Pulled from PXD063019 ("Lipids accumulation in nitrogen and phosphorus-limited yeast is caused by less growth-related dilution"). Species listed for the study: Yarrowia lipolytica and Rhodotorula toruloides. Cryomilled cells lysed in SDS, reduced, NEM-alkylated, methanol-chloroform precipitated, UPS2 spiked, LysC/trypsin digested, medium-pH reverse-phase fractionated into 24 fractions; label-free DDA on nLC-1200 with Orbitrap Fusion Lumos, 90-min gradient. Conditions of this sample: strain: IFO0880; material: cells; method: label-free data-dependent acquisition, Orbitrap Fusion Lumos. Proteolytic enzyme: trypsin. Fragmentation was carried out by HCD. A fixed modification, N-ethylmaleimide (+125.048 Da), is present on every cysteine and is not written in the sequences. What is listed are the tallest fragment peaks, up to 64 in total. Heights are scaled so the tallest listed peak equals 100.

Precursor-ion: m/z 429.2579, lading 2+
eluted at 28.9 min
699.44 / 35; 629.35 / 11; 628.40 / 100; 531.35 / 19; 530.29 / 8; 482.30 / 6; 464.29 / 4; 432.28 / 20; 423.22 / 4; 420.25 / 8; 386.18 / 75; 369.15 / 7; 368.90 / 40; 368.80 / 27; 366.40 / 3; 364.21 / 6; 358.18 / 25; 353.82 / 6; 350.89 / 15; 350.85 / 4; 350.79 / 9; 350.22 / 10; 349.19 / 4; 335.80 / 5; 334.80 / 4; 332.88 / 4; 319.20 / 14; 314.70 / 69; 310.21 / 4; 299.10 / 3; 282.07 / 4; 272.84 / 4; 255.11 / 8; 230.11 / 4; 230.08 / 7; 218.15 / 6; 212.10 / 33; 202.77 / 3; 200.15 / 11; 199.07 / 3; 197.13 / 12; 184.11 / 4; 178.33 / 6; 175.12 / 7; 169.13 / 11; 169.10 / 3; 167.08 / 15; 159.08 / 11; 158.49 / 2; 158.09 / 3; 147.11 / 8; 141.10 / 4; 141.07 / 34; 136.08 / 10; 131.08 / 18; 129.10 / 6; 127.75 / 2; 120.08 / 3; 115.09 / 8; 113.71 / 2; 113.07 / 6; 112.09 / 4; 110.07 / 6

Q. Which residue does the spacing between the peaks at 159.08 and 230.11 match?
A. The gap equals 71.03 and corresponds to alanine (A), which has a residue mass of 71.04.

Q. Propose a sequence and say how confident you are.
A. GTAPVLTAK
Probability: 99%

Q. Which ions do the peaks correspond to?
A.
628.40	y6
314.70	y6²⁺
699.44	y7
141.07	b2-H2O
212.10	b3-H2O
432.28	y4
531.35	y5
131.08	a2
319.20	y3
197.13	PV internal
169.13	PV-CO internal
159.08	b2
350.22	y7²⁺
147.11	y1
420.25	p-H2O²⁺
218.15	y2
129.10	y1-H2O
482.30	PVLTA internal
310.21	PVL internal
141.10	AP-CO internal
230.11	b3
169.10	AP internal

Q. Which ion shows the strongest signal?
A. What appears at m/z 628.40 is y6, namely the last 6 residues (PVLTAK), charge 1+.

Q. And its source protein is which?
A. BY PROTMAP: gi|647394422|emb|CDR35651.1| RHTO0S01e04082g1_1 [Rhodosporidium toruloides] (FGENESH: predicted gene_10.176, A0A0K3CKK7, Rhodotorula toruloides), residues 741 to 749 (not unique: other genes encoding it, 1).

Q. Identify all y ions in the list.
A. y1, y2, y3, y4, y5, y6 and y7.